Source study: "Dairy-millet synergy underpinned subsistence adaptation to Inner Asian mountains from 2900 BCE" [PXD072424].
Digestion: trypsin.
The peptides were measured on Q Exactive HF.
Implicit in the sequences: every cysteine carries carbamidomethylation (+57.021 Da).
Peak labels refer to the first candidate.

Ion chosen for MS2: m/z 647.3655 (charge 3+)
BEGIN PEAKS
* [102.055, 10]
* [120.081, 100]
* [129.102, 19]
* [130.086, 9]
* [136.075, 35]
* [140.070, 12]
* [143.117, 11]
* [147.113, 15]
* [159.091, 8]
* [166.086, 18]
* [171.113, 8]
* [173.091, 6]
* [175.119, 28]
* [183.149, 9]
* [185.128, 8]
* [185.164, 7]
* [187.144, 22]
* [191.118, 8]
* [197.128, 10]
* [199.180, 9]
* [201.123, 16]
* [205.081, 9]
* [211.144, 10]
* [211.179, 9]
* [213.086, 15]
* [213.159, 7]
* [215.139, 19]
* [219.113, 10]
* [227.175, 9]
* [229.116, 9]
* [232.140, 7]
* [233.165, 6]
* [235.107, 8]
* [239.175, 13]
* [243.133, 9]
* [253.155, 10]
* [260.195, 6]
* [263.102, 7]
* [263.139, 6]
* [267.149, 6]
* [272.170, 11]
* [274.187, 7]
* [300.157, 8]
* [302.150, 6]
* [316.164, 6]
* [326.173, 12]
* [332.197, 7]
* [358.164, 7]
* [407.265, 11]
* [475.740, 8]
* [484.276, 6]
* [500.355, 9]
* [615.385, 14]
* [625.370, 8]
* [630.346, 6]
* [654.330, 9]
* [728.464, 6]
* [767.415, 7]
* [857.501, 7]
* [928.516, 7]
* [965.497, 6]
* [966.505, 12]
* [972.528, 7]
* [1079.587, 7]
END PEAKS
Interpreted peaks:
102.055,imm(E)
120.081,imm(F)
175.119,y1
191.118,a2
219.113,b2
274.187,y2
316.164,b3
407.265,internal PPLV
500.355,y4
615.385,y5
625.370,b6
728.464,y6
857.501,y7
972.528,y8
Top hit: FAPPLVITEDEIDLIVR [very strong, 99%]
Elemental formula: C90H146N20O27 | Error: +4.1 ppm | Cleavages seen: 10 of 16 | Observed mass: 1939.075 Da